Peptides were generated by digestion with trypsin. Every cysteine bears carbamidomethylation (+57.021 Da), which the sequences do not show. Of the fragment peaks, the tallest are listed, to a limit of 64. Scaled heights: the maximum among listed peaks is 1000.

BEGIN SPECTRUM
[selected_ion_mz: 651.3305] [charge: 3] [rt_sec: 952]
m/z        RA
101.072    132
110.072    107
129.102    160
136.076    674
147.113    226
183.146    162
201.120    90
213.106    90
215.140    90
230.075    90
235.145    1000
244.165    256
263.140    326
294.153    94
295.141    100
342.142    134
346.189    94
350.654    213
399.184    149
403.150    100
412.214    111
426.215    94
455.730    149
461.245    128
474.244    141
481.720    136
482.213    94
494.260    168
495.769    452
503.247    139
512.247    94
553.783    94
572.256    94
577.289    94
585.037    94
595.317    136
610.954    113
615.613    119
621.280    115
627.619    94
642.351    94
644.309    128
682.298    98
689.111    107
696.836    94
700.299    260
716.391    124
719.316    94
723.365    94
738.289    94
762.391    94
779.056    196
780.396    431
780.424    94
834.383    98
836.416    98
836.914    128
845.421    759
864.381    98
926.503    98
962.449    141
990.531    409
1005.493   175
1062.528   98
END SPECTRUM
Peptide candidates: {"VYPTVNCQPLGQTSLM(+15.99)K": "very high, 99%"}
Modifications: oxidation on M16; Chemical formula: C84H138N22O27S2; Monoisotopic mass: 1950.9543 Da; Cleavages seen: 11 of 16; Neutral mass: 1950.970 Da
Fragment assignments: Imm-Q (101.072), y1-H2O (129.102), Imm-Y (136.076), y1 (147.113), a2 (235.145), b2 (263.140), y2 (294.153), b4 (461.245), y4 (494.260), y9^2 (495.769), y5 (595.317), y12^2 (696.836), y7-CH4SO (716.391), y6 (723.365), y7-H2O (762.391), y7 (780.396), b7 (834.383), y15-H2O^2 (836.416), y15-NH3^2 (836.914), y15^2 (845.421), b8 (962.449), y9 (990.531)